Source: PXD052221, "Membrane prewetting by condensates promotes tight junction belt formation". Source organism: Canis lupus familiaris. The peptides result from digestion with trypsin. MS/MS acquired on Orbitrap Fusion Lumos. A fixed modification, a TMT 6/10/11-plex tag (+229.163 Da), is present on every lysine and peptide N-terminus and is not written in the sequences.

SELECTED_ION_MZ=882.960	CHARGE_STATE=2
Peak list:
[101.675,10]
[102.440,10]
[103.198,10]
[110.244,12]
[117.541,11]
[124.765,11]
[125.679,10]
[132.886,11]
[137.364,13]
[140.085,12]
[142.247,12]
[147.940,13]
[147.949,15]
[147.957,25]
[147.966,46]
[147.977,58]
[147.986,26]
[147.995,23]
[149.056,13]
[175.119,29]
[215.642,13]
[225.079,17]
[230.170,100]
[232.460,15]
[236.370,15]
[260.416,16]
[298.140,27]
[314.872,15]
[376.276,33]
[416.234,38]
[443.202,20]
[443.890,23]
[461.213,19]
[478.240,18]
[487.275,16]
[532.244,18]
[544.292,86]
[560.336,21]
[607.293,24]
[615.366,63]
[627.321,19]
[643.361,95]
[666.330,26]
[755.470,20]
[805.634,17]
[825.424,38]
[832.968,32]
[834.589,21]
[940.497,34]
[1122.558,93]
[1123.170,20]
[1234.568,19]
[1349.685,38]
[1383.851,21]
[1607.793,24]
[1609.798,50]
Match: GEAGVPAEFSIW(ox)TR
ID confidence: moderate
Measured neutral mass: 1763.905 Da
Peaks accounted for: 175.119 (y1), 478.240 (y3), 825.424 (y6), 1122.558 (y9), 1349.685 (y12), 416.234 (b2), 487.275 (b3), 544.292 (b4), 643.361 (b5), 940.497 (b8), 461.213 (y3-NH3), 615.366 (a5), 298.140 (internal PAE), 532.244 (internal PAEFS), 230.170 (tag ion)